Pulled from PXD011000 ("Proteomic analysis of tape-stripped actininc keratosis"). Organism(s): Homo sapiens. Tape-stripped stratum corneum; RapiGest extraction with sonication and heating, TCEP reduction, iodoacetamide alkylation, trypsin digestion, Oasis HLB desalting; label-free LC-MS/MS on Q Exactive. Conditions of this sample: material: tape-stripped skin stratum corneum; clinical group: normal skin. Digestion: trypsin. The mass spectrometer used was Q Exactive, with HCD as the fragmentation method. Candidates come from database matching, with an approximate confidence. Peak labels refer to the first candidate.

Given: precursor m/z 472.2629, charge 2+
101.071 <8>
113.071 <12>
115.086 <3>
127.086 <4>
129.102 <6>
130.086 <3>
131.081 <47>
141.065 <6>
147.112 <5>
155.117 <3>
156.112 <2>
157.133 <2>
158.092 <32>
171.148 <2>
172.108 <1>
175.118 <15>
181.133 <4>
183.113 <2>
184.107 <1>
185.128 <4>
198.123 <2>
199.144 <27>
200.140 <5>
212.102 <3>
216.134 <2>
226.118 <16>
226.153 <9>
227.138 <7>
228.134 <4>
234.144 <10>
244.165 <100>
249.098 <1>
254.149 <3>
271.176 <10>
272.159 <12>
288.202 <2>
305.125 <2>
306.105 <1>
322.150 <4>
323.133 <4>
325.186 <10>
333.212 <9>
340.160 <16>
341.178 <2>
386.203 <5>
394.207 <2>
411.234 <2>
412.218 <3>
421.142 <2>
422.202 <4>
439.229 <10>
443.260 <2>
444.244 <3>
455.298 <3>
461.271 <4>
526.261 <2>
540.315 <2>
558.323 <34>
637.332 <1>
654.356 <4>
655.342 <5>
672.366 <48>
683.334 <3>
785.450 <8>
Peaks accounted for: 147.11: y1+ +K; 234.14: y2+ +S; 333.21: y3+ +V; 461.27: y4+ +Q; 558.32: y5+ +P; 672.37: y6+ +N; 785.45: y7+ +I; 272.16: b2+ +(cam)-TI; 386.20: b3+ +N; 129.10: y1-H2O+; 130.09: y1-NH3+; 216.13: y2-H2O+; 443.26: y4-H2O+; 444.24: y4-NH3+; 540.32: y5-H2O+; 654.36: y6-H2O+; 655.34: y6-NH3+; 254.15: b2-H2O+; 131.08: a1+; 244.17: a2+; 184.11: internal NP-CO; 198.12: internal PQ-CO; 200.14: internal IN-CO; 212.10: internal NP; 226.12: internal PQ; 228.13: internal IN; 325.19: internal INP; 340.16: internal NPQ; 412.22: internal PQVS; 439.23: internal NPQV; 101.07: imm. Q
Likeliest peptide: (cam)-TINPQVSK
Reliability: 0.80